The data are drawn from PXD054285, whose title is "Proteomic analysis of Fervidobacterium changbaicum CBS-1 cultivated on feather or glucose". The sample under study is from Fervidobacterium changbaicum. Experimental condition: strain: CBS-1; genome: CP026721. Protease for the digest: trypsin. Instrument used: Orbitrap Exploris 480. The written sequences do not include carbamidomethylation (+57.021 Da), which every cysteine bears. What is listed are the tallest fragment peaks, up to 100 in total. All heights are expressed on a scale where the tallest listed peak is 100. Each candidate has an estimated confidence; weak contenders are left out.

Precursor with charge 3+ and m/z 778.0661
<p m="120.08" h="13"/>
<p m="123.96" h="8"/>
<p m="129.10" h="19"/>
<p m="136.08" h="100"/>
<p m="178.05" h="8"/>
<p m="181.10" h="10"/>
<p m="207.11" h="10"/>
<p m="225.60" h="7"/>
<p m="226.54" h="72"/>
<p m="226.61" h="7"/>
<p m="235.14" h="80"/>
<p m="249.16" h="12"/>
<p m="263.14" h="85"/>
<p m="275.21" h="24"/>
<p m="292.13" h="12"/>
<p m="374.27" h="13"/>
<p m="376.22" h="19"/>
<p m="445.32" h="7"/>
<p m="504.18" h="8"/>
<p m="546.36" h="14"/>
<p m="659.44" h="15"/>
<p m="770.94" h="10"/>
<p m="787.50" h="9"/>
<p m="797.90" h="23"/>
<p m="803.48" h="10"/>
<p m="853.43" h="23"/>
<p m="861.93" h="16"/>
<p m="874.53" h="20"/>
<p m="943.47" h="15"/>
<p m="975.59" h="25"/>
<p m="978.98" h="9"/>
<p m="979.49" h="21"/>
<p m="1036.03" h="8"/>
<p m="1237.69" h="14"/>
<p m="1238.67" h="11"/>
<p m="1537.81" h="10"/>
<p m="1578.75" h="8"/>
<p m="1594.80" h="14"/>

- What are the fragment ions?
  y2 +KK	275.21
y3 +V	374.27
y4 +A	445.32
y5 +T	546.36
y6 +L	659.44
y7 +Q	787.50
y8 +S	874.53
y9 +T	975.59
y11 +DF	1237.69
y14 +GDQ	1537.81
y15 +G	1594.80
y15^2	797.90
y16^2 +Q	861.93
y17^2 +Y	943.47
y18^2 +A	978.98
b2 +VY	263.14
b3 +I	376.22
y1-18	129.10
y16-17^2	853.43
a2	235.14
internal YQ	292.13
Imm-F	120.08
Imm-Y	136.08
y18^2 M+1	979.49

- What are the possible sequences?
  VYIAYQGGDQDFTSQLTAVKK, secure, 99%

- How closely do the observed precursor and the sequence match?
  Theory gives m/z 778.0655; the error is then +0.8 ppm.

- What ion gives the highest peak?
  mz=136.08; ion=Imm-Y; description=the immonium ion of tyrosine

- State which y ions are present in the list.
  y2, y3, y4, y5, y6, y7, y8, y9, y11, y14, y15, y16, y17 and y18.